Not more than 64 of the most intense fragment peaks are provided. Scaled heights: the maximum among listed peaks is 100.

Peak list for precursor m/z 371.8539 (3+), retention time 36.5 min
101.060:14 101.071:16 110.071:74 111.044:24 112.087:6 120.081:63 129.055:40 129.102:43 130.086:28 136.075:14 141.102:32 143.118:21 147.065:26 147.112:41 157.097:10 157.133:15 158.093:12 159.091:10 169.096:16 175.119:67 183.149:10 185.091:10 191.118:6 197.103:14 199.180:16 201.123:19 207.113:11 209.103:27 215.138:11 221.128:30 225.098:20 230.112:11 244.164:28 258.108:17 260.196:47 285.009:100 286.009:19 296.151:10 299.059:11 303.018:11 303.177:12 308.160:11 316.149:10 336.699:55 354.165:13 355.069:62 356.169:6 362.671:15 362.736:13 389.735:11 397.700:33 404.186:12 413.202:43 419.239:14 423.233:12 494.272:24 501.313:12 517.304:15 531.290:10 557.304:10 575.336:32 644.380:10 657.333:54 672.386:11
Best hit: TFAHYATFR [confident]
Modifications: none
Elemental formula: C53H72N14O13
Precursor error: -0.4 ppm
Intensity explained: 26%
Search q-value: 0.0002
Taxon: Homo sapiens
Observed mass: 1112.540 Da
Order taken from the database: T1-A3, T7-F8
Peaks accounted for:
y1 175.119
y3 423.233
y4 494.272
y5 657.333
y6^2 397.700
y1-NH3 158.093
a2 221.128
internal FAH 356.169
H immonium 110.071
R-NH3 immonium 112.087
F immonium 120.081
Y immonium 136.075

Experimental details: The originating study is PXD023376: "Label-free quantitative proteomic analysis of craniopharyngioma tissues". The material is from Homo sapiens. The sample: material: tumor tissue; clinical group: papillary craniopharyngioma. Protease for the digest: trypsin. Acquisition: HCD on Q Exactive Plus.